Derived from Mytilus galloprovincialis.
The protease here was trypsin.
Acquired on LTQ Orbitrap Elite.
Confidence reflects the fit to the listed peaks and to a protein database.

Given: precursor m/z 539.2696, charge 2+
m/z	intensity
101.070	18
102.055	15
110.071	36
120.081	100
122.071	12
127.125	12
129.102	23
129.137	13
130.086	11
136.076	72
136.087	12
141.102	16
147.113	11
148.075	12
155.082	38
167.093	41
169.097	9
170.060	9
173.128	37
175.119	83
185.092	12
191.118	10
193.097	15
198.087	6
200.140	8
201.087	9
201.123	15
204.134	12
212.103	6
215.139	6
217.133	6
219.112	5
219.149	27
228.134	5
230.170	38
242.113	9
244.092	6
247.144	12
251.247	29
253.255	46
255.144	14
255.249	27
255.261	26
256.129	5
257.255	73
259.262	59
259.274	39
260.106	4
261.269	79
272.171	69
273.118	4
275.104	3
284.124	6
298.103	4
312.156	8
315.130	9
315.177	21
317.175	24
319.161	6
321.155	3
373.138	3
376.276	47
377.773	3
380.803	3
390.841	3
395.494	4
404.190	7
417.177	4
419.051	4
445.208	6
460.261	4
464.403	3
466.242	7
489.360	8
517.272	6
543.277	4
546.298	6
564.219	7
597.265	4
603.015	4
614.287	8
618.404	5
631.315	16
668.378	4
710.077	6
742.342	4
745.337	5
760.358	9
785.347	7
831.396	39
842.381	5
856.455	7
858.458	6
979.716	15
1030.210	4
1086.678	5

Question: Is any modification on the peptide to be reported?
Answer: None.

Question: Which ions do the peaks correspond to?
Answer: 175.119 = y(1) | 404.190 = y(3) | 517.272 = y(4) | 631.315 = y(5) | 760.358 = y(6) | 831.396 = y(7) | 247.144 = b(2) | 273.118 = y(2)-NH3 | 614.287 = y(5)-NH3 | 742.342 = y(6)-H2O | 219.149 = a(2) | 102.055 = immonium E | 120.081 = immonium F

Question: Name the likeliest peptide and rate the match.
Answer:
1. VFAENLNDR (99%)